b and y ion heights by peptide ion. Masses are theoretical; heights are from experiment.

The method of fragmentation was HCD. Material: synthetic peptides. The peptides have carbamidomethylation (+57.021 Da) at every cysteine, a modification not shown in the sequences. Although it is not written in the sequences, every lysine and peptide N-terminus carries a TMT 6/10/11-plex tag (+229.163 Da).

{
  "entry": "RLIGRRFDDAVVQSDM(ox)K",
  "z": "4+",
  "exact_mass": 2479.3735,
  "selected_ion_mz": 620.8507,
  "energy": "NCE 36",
  "ms2": {"376.276": [100, "y_1"], "453.600": [63, "b_9^3+"], "510.302": [41, "b_11^3+"], "477.279": [35, "b_10^3+"], "586.011": [31, "b_13^3+"], "415.258": [27, "b_8^3+"], "764.949": [27, "b_11^2+"], "543.325": [26, "b_12^3+"], "725.370": [24, "y_4"], "622.383": [22, "b_8^2+"], "523.311": [19, "y_2"], "679.896": [19, "b_9^2+"], "715.415": [18, "b_10^2+"], "814.483": [18, "b_12^2+"], "653.364": [17, "b_15^3+"], "638.338": [15, "y_3"], "615.021": [10, "b_14^3+"], "386.271": [8, "b_1"], "878.513": [6, "b_13^2+"], "262.159": [5, "y_2^2+"], "1051.566": [4, "y_7"], "327.893": [3, "b_6^3+"]}
}

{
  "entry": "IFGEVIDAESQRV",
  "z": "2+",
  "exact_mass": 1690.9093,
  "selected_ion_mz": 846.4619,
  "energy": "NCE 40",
  "ms2": {"689.358": [100, "y_6"], "343.254": [75, "b_1"], "676.387": [70, "b_4"], "775.455": [50, "b_5"], "1003.566": [39, "b_7"], "489.278": [37, "y_4"], "1349.670": [26, "y_12"], "490.323": [23, "b_2"], "547.344": [18, "b_3"], "917.469": [14, "y_8"], "1202.601": [14, "y_11"], "888.539": [11, "b_6"], "274.187": [9, "y_2"], "804.385": [9, "y_7"], "1016.537": [9, "y_9"], "1203.646": [9, "b_9"], "1074.603": [8, "b_8"], "402.246": [6, "y_3"], "618.321": [6, "y_5"], "787.922": [4, "b_12^2+"], "1145.580": [4, "y_10"], "1290.678": [2, "b_10"], "118.086": [1, "y_1"]}
}

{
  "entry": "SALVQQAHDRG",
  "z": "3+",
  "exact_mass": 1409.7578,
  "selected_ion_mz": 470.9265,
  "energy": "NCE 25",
  "ms2": {"501.323": [100, "b_3"], "600.392": [77, "b_4"], "555.263": [56, "y_5"], "484.226": [49, "y_4"], "683.322": [45, "y_6"], "728.450": [27, "b_5"], "242.617": [17, "y_4^2+"], "811.381": [17, "y_7"], "388.239": [13, "b_2"], "278.135": [12, "y_5^2+"], "406.194": [12, "y_7^2+"], "347.167": [11, "y_3"], "232.140": [7, "y_2"], "342.165": [7, "y_6^2+"], "455.728": [6, "y_8^2+"], "590.320": [6, "b_9^2+"], "927.546": [6, "b_7"], "532.806": [5, "b_8^2+"], "856.509": [4, "b_6"], "910.449": [2, "y_8"]}
}

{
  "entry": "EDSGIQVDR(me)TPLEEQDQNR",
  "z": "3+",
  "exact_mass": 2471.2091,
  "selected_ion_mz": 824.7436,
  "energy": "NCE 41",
  "ms2": {"417.220": [100, "y_3"], "618.293": [75, "b_4"], "474.240": [57, "b_2"], "175.119": [55, "y_1"], "731.377": [48, "b_5"], "1128.528": [47, "y_9"], "859.436": [37, "b_6"], "359.213": [27, "b_1"], "700.350": [26, "y_11^2+"], "1073.531": [26, "b_8"], "660.306": [21, "y_5"], "789.349": [20, "y_6"], "918.391": [17, "y_7"], "561.272": [16, "b_3"], "1028.505": [14, "b_16^2+"], "842.441": [12, "b_13^2+"], "999.996": [12, "y_17^2+"], "1229.576": [11, "y_10"], "958.504": [10, "b_7"], "1031.475": [10, "y_8"], "289.162": [9, "y_2"], "532.247": [8, "y_4"], "777.920": [8, "b_12^2+"], "672.852": [7, "b_10^2+"], "906.962": [7, "b_14^2+"], "622.328": [6, "b_9^2+"], "564.768": [4, "y_9^2+"], "1149.556": [4, "b_18^2+"], "871.427": [3, "y_14^2+"], "1057.509": [3, "y_18^2+"]}
}